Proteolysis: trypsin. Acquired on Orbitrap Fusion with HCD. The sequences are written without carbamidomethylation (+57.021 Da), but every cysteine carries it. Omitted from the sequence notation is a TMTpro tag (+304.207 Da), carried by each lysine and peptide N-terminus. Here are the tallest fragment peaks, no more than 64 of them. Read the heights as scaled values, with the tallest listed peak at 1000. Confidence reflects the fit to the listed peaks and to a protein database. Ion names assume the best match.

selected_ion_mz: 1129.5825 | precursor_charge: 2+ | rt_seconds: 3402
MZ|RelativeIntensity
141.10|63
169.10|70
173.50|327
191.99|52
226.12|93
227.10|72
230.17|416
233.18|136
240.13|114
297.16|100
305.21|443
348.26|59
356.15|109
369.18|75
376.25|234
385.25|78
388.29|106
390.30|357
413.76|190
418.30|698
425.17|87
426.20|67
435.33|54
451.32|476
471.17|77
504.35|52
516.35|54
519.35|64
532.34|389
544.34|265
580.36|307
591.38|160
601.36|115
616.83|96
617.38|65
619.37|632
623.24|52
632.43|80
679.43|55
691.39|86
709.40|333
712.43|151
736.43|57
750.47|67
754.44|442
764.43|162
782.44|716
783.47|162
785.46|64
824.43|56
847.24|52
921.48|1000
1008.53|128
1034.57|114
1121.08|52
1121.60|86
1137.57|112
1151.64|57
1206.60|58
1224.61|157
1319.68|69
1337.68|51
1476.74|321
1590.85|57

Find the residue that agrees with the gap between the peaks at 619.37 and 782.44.
The distance between the peaks is 163.07, which fits the residue mass of tyrosine (Y), 163.06.

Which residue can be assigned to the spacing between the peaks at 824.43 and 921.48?
The gap equals 97.05 and corresponds to proline (P), which has a residue mass of 97.05.

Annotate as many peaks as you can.
451.32: y1, 580.36: y2, 709.40: y3, 824.43: y4, 921.48: y5, 1034.57: y6, 1121.60: y7, 1476.74: y10, 418.30: b1, 532.34: b2, 619.37: b3, 782.44: b4, 1008.53: b6, 1137.57: b7, 1224.61: b8, 1337.68: b9, 691.39: y3-H2O, 601.36: b3-H2O, 764.43: b4-H2O, 1206.60: b8-H2O, 1319.68: b9-H2O, 390.30: a1, 504.35: a2, 591.38: a3, 754.44: a4, 1121.08: precursor-NH3^2+, 227.10: int PE, 356.15: int PEE, 471.17: int PDEE, 305.21: tag ion

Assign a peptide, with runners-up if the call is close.
- INSYPEESLPDEEK | high, 99%

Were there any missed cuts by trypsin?
None were missed.